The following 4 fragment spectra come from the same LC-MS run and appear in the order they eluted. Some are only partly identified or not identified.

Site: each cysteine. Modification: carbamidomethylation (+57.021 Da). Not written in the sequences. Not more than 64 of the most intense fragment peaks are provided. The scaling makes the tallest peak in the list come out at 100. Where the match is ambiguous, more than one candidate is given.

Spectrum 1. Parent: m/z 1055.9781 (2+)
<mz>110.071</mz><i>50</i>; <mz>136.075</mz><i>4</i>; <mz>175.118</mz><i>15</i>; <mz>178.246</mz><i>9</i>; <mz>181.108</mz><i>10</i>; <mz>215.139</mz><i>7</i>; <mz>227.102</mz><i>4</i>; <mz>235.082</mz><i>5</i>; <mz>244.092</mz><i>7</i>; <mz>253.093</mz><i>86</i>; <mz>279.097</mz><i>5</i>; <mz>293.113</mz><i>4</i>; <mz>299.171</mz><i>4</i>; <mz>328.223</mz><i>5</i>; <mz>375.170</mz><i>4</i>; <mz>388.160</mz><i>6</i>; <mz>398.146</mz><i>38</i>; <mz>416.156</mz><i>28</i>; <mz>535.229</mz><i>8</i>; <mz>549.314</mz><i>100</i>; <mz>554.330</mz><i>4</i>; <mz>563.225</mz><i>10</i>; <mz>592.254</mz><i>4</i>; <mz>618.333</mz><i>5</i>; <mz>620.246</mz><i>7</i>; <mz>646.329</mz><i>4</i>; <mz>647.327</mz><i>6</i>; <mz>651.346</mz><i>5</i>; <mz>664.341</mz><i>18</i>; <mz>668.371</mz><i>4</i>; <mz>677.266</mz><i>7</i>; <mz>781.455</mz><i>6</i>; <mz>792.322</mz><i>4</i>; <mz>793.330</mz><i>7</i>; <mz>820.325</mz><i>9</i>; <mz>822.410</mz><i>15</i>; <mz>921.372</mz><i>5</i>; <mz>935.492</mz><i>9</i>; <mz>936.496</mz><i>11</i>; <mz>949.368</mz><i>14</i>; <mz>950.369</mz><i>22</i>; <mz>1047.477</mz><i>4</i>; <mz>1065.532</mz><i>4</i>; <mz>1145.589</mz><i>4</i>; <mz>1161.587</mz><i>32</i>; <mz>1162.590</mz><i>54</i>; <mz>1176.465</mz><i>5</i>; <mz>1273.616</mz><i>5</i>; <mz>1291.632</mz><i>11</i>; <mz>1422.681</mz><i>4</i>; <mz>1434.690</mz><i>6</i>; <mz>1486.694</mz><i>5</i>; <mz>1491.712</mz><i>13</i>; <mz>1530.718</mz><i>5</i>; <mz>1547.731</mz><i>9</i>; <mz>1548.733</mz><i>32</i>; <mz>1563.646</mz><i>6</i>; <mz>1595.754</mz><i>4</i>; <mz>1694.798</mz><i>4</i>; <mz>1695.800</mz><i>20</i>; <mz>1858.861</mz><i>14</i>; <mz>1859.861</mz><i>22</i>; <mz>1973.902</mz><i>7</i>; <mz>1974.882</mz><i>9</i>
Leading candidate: HDYFGGEEP[Oxidation]EIGTNGFGLR (confidence 35%) / none of these (confidence 65%)
Fragment annotation:
<mz>110.071</mz><i>50</i> = imm(H); <mz>136.075</mz><i>4</i> = imm(Y); <mz>175.118</mz><i>15</i> = y1; <mz>178.246</mz><i>9</i> = unknown; <mz>181.108</mz><i>10</i> = unknown; <mz>215.139</mz><i>7</i> = unknown; <mz>227.102</mz><i>4</i> = unknown; <mz>235.082</mz><i>5</i> = b2-H2O; <mz>244.092</mz><i>7</i> = int(GGE); <mz>253.093</mz><i>86</i> = b2; <mz>279.097</mz><i>5</i> = int(DY); <mz>293.113</mz><i>4</i> = unknown; <mz>299.171</mz><i>4</i> = unknown; <mz>328.223</mz><i>5</i> = unknown; <mz>375.170</mz><i>4</i> = unknown; <mz>388.160</mz><i>6</i> = a3; <mz>398.146</mz><i>38</i> = b3-H2O; <mz>416.156</mz><i>28</i> = b3; <mz>535.229</mz><i>8</i> = a4; <mz>549.314</mz><i>100</i> = y5; <mz>554.330</mz><i>4</i> = unknown; <mz>563.225</mz><i>10</i> = b4; <mz>592.254</mz><i>4</i> = a5; <mz>618.333</mz><i>5</i> = unknown; <mz>620.246</mz><i>7</i> = b5; <mz>646.329</mz><i>4</i> = y6-NH3; <mz>647.327</mz><i>6</i> = unknown; <mz>651.346</mz><i>5</i> = unknown; <mz>664.341</mz><i>18</i> = unknown; <mz>668.371</mz><i>4</i> = unknown; <mz>677.266</mz><i>7</i> = b6; <mz>781.455</mz><i>6</i> = unknown; <mz>792.322</mz><i>4</i> = unknown; <mz>793.330</mz><i>7</i> = unknown; <mz>820.325</mz><i>9</i> = unknown; <mz>822.410</mz><i>15</i> = unknown; <mz>921.372</mz><i>5</i> = unknown; <mz>935.492</mz><i>9</i> = unknown; <mz>936.496</mz><i>11</i> = unknown; <mz>949.368</mz><i>14</i> = unknown; <mz>950.369</mz><i>22</i> = unknown; <mz>1047.477</mz><i>4</i> = unknown; <mz>1065.532</mz><i>4</i> = unknown; <mz>1145.589</mz><i>4</i> = unknown; <mz>1161.587</mz><i>32</i> = unknown; <mz>1162.590</mz><i>54</i> = unknown; <mz>1176.465</mz><i>5</i> = unknown; <mz>1273.616</mz><i>5</i> = unknown; <mz>1291.632</mz><i>11</i> = unknown; <mz>1422.681</mz><i>4</i> = unknown; <mz>1434.690</mz><i>6</i> = y13; <mz>1486.694</mz><i>5</i> = unknown; <mz>1491.712</mz><i>13</i> = y14; <mz>1530.718</mz><i>5</i> = y15-H2O; <mz>1547.731</mz><i>9</i> = unknown; <mz>1548.733</mz><i>32</i> = y15; <mz>1563.646</mz><i>6</i> = unknown; <mz>1595.754</mz><i>4</i> = unknown; <mz>1694.798</mz><i>4</i> = unknown; <mz>1695.800</mz><i>20</i> = y16; <mz>1858.861</mz><i>14</i> = y17; <mz>1859.861</mz><i>22</i> = y17+i; <mz>1973.902</mz><i>7</i> = y18; <mz>1974.882</mz><i>9</i> = unknown

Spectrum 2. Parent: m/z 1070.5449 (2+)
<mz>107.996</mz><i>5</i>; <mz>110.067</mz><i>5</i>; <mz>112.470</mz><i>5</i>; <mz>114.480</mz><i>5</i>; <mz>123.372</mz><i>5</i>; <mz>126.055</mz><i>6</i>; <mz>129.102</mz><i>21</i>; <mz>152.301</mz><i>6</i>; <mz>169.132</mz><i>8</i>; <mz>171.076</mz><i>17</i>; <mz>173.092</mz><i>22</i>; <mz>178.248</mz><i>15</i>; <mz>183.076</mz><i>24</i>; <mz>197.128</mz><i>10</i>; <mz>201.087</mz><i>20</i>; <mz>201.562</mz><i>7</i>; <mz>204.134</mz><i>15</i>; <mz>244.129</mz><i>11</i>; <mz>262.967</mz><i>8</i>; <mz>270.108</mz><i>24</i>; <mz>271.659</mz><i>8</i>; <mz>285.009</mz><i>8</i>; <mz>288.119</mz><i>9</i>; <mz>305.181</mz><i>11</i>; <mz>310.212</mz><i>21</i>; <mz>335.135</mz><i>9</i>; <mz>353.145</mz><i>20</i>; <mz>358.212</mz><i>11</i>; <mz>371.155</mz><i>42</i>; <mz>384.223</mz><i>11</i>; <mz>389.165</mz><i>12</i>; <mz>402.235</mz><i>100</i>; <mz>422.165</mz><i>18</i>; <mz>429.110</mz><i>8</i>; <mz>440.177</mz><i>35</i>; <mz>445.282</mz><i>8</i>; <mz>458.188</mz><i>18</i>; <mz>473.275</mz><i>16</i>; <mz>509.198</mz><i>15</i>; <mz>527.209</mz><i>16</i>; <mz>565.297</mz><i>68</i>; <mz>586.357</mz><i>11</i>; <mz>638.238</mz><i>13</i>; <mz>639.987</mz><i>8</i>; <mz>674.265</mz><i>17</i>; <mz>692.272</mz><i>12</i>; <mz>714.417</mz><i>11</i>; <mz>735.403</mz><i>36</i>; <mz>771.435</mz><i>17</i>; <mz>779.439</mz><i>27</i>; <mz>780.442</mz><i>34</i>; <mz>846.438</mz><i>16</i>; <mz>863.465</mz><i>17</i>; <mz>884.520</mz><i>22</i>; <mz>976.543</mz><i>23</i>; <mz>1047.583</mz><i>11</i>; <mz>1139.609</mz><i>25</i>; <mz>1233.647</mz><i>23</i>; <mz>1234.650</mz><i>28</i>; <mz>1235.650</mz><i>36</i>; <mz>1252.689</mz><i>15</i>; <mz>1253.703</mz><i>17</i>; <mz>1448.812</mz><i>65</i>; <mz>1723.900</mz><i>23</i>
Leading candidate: [Acetyl]-SASTSSEPVLYIQGIYPTGK (confidence 90%)
Mods: acetylation on the N-terminus | Order not shown by the fragments: S1-A2, S5-E7, P8-V9, G14-I15, G19-K20
Fragment annotation:
<mz>107.996</mz><i>5</i> = unknown; <mz>110.067</mz><i>5</i> = unknown; <mz>112.470</mz><i>5</i> = unknown; <mz>114.480</mz><i>5</i> = unknown; <mz>123.372</mz><i>5</i> = unknown; <mz>126.055</mz><i>6</i> = unknown; <mz>129.102</mz><i>21</i> = y1-H2O; <mz>152.301</mz><i>6</i> = unknown; <mz>169.132</mz><i>8</i> = int(PV-CO); <mz>171.076</mz><i>17</i> = unknown; <mz>173.092</mz><i>22</i> = a2; <mz>178.248</mz><i>15</i> = unknown; <mz>183.076</mz><i>24</i> = b2-H2O; <mz>197.128</mz><i>10</i> = int(PV); <mz>201.087</mz><i>20</i> = b2; <mz>201.562</mz><i>7</i> = unknown; <mz>204.134</mz><i>15</i> = y2; <mz>244.129</mz><i>11</i> = unknown; <mz>262.967</mz><i>8</i> = unknown; <mz>270.108</mz><i>24</i> = b3-H2O; <mz>271.659</mz><i>8</i> = unknown; <mz>285.009</mz><i>8</i> = unknown; <mz>288.119</mz><i>9</i> = b3; <mz>305.181</mz><i>11</i> = y3; <mz>310.212</mz><i>21</i> = int(PVL); <mz>335.135</mz><i>9</i> = unknown; <mz>353.145</mz><i>20</i> = unknown; <mz>358.212</mz><i>11</i> = unknown; <mz>371.155</mz><i>42</i> = b4-H2O; <mz>384.223</mz><i>11</i> = y4-H2O; <mz>389.165</mz><i>12</i> = b4; <mz>402.235</mz><i>100</i> = y4; <mz>422.165</mz><i>18</i> = unknown; <mz>429.110</mz><i>8</i> = unknown; <mz>440.177</mz><i>35</i> = unknown; <mz>445.282</mz><i>8</i> = unknown; <mz>458.188</mz><i>18</i> = b5-H2O; <mz>473.275</mz><i>16</i> = int(PVLY); <mz>509.198</mz><i>15</i> = unknown; <mz>527.209</mz><i>16</i> = unknown; <mz>565.297</mz><i>68</i> = y5; <mz>586.357</mz><i>11</i> = int(PVLYI); <mz>638.238</mz><i>13</i> = unknown; <mz>639.987</mz><i>8</i> = unknown; <mz>674.265</mz><i>17</i> = b7-H2O; <mz>692.272</mz><i>12</i> = b7; <mz>714.417</mz><i>11</i> = int(PVLYIQ); <mz>735.403</mz><i>36</i> = y7; <mz>771.435</mz><i>17</i> = unknown; <mz>779.439</mz><i>27</i> = unknown; <mz>780.442</mz><i>34</i> = unknown; <mz>846.438</mz><i>16</i> = y8-NH3; <mz>863.465</mz><i>17</i> = y8; <mz>884.520</mz><i>22</i> = unknown; <mz>976.543</mz><i>23</i> = y9; <mz>1047.583</mz><i>11</i> = unknown; <mz>1139.609</mz><i>25</i> = y10; <mz>1233.647</mz><i>23</i> = unknown; <mz>1234.650</mz><i>28</i> = unknown; <mz>1235.650</mz><i>36</i> = unknown; <mz>1252.689</mz><i>15</i> = y11; <mz>1253.703</mz><i>17</i> = unknown; <mz>1448.812</mz><i>65</i> = y13; <mz>1723.900</mz><i>23</i> = unknown

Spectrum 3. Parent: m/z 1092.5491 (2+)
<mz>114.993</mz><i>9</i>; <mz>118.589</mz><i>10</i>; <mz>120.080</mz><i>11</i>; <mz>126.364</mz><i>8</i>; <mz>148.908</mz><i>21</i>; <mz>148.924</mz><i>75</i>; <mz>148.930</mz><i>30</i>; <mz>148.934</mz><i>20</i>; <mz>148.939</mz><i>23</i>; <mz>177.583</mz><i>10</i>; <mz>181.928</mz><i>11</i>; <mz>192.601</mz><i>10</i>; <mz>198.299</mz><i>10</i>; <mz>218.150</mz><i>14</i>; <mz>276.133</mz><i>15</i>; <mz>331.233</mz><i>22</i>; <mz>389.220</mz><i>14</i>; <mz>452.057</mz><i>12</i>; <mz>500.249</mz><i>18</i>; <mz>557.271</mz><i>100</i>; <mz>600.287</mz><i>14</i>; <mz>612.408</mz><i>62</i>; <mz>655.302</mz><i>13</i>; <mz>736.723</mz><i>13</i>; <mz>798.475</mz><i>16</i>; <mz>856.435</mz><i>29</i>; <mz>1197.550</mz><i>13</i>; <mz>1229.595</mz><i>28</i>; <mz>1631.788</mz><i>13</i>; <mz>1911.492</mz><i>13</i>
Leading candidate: [Glu->pyro-Glu]-ELFQGLWVSDDNGEPALLAK (confidence 40%) / none of these (confidence 60%)
Fragment annotation:
<mz>114.993</mz><i>9</i> = unknown; <mz>118.589</mz><i>10</i> = unknown; <mz>120.080</mz><i>11</i> = imm(F); <mz>126.364</mz><i>8</i> = unknown; <mz>148.908</mz><i>21</i> = unknown; <mz>148.924</mz><i>75</i> = unknown; <mz>148.930</mz><i>30</i> = unknown; <mz>148.934</mz><i>20</i> = unknown; <mz>148.939</mz><i>23</i> = unknown; <mz>177.583</mz><i>10</i> = unknown; <mz>181.928</mz><i>11</i> = unknown; <mz>192.601</mz><i>10</i> = unknown; <mz>198.299</mz><i>10</i> = unknown; <mz>218.150</mz><i>14</i> = y2; <mz>276.133</mz><i>15</i> = int(FQ); <mz>331.233</mz><i>22</i> = y3; <mz>389.220</mz><i>14</i> = int(LFQ); <mz>452.057</mz><i>12</i> = unknown; <mz>500.249</mz><i>18</i> = b4; <mz>557.271</mz><i>100</i> = b5; <mz>600.287</mz><i>14</i> = unknown; <mz>612.408</mz><i>62</i> = y6; <mz>655.302</mz><i>13</i> = unknown; <mz>736.723</mz><i>13</i> = unknown; <mz>798.475</mz><i>16</i> = y8; <mz>856.435</mz><i>29</i> = b7; <mz>1197.550</mz><i>13</i> = unknown; <mz>1229.595</mz><i>28</i> = y12; <mz>1631.788</mz><i>13</i> = unknown; <mz>1911.492</mz><i>13</i> = unknown

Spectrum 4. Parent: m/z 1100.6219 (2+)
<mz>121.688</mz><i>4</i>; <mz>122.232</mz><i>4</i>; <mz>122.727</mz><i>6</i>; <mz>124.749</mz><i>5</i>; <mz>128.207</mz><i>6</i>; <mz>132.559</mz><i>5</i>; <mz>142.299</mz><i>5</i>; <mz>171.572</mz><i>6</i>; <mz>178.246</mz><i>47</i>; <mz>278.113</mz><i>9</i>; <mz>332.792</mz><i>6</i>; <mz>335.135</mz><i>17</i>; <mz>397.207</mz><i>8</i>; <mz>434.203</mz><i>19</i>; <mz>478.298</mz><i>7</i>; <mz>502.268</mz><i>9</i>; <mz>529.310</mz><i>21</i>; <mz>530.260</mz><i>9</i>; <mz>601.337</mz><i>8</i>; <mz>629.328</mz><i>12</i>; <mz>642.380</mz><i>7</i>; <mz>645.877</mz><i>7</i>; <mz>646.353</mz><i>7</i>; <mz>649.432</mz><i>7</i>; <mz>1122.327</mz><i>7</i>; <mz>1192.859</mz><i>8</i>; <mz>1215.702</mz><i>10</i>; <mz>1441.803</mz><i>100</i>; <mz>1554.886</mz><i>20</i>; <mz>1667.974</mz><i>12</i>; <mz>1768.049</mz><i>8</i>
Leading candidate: NYGVVLIPEGLIE[Methyl]FIPSIGR (confidence 35%) / none of these (confidence 65%)
Fragment annotation:
<mz>121.688</mz><i>4</i> = unknown; <mz>122.232</mz><i>4</i> = unknown; <mz>122.727</mz><i>6</i> = unknown; <mz>124.749</mz><i>5</i> = unknown; <mz>128.207</mz><i>6</i> = unknown; <mz>132.559</mz><i>5</i> = unknown; <mz>142.299</mz><i>5</i> = unknown; <mz>171.572</mz><i>6</i> = unknown; <mz>178.246</mz><i>47</i> = unknown; <mz>278.113</mz><i>9</i> = b2; <mz>332.792</mz><i>6</i> = unknown; <mz>335.135</mz><i>17</i> = b3; <mz>397.207</mz><i>8</i> = int(IPEG); <mz>434.203</mz><i>19</i> = b4; <mz>478.298</mz><i>7</i> = unknown; <mz>502.268</mz><i>9</i> = unknown; <mz>529.310</mz><i>21</i> = y5; <mz>530.260</mz><i>9</i> = unknown; <mz>601.337</mz><i>8</i> = unknown; <mz>629.328</mz><i>12</i> = b6-NH3; <mz>642.380</mz><i>7</i> = unknown; <mz>645.877</mz><i>7</i> = unknown; <mz>646.353</mz><i>7</i> = b6; <mz>649.432</mz><i>7</i> = unknown; <mz>1122.327</mz><i>7</i> = unknown; <mz>1192.859</mz><i>8</i> = unknown; <mz>1215.702</mz><i>10</i> = y11; <mz>1441.803</mz><i>100</i> = y13; <mz>1554.886</mz><i>20</i> = y14; <mz>1667.974</mz><i>12</i> = y15; <mz>1768.049</mz><i>8</i> = unknown

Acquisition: Sample source (organism): Prevotella intermedia ATCC 25611 = DSM 20706. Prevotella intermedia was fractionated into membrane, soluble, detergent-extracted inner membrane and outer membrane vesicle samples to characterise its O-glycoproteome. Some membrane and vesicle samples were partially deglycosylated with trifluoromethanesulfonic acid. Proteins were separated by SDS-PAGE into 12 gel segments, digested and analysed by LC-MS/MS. Digestion enzyme: trypsin. The measurements were made on Orbitrap Fusion Lumos.